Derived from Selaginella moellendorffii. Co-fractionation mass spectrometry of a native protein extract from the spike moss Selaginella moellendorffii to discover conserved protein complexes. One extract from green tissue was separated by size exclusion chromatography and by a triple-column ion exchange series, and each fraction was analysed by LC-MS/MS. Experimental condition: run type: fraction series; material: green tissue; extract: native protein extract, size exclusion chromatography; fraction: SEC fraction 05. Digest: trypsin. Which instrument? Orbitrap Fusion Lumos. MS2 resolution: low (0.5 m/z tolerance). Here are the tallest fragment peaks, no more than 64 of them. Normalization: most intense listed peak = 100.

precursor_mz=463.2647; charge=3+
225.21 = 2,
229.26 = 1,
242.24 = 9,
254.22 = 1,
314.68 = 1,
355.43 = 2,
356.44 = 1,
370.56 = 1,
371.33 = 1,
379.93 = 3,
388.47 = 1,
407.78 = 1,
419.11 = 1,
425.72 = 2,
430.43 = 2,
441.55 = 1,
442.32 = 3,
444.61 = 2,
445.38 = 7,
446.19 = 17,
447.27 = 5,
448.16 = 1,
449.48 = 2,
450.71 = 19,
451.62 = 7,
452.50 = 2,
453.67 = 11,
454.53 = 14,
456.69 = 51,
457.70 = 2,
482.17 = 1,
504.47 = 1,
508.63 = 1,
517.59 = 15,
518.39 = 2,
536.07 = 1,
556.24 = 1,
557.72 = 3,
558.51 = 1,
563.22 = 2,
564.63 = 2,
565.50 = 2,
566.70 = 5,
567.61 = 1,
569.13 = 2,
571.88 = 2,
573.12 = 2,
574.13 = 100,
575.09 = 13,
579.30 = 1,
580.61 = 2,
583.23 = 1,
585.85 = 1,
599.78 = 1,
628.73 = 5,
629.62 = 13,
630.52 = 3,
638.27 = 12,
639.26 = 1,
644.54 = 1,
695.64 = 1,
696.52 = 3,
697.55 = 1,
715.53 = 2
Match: LQLSSDAVADLKK (confidence 0.99)
PTMs: none
Chemical formula: C60H106N16O21
Calculated mass: 1386.7718 Da
Bonds covered: 5 of 12
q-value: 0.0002
Measured neutral mass: 1386.772 Da
Peak annotations:
430.43  y8^2+
517.59  y10^2+ +SS
574.13  y11^2+ +L
638.27  y12^2+ +Q
242.24  b2 +LQ
355.43  b3 +L
442.32  b4 +S